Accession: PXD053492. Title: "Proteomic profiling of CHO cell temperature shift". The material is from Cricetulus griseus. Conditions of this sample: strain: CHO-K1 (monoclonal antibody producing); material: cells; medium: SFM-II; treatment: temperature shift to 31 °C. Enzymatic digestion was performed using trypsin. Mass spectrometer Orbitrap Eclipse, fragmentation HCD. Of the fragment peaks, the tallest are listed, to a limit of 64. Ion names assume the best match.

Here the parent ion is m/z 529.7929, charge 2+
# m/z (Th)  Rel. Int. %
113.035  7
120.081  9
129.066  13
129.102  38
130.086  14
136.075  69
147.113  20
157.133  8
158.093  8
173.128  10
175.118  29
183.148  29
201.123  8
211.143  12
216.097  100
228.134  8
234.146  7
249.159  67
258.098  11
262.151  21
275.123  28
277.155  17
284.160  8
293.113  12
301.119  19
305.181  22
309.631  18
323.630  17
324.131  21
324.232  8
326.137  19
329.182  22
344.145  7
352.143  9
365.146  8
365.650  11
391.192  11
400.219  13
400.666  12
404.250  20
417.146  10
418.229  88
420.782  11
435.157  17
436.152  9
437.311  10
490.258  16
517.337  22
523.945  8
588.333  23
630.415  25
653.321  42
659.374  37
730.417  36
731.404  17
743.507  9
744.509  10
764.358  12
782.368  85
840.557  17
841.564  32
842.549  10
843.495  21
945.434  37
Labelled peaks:
147.11,y1+
234.15,y2+
418.23,y4+
588.33,y6+
659.37,y7+
730.42,y8+
843.50,y9+
216.10,b2+
329.18,b3+
400.22,b4+
129.10,y1-H2O+
130.09,y1-NH3+
Possible peptides: {"TNLAAGIPSSK": "high, 99%"}
Mods: none | Bonds covered: 7 of 10 | Neutral mass: 1057.571 Da
Probable second peptide in the scan: IYEYVESR, charge 2, m/z 529.76; its peaks: y1+ 175.12, y2+ 262.15, b2+ 277.16, y3+ 391.19, y5+ 653.32, y6+ 782.37, y7+ 945.43